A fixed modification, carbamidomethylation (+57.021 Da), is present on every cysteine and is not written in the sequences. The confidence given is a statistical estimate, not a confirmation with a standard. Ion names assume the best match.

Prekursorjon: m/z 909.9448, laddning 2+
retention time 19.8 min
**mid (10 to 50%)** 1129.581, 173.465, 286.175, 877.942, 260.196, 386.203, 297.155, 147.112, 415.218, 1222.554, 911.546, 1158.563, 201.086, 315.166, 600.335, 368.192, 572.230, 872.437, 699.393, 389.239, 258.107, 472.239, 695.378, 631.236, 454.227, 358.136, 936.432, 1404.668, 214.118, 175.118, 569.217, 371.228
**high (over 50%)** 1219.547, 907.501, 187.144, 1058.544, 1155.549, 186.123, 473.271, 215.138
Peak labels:
ion	m/z
y1 +K	147.112
y2 +L	260.196
y3 +E	389.239
y8	936.432
y11 +PAD	1219.547
y13 +GK	1404.668
b2 +TI	215.138
b3 +A	286.175
b4 +E	415.218
b5 +G	472.239
b6 +K	600.335
y3-H2O	371.228
y8-CH4SO	872.437
y11-CH4SO	1155.549
b5-H2O	454.227
a2	187.144
precursor-CH4SO(2+)	877.942
int(AEG)	258.107
int(EGK-H2O)	297.155
int(EGK)	315.166
int(AEGK)	386.203
int(PADM[Oxidation]EA)	631.236
Candidates:
  TIAEGKPADM[Oxidation]EAAEELK, firm
Molecular formula: C76H127N19O30S | Precursor error: +1.8 ppm | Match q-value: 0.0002 | Precursor neutral mass: 1817.875 Da | Residues the ladder does not order: T1-I2, P7-D9, M10-E14

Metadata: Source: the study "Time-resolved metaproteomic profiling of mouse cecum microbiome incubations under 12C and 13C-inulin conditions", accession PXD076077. The digest was prepared with trypsin. Instrument: Orbitrap Fusion (fragmentation by HCD).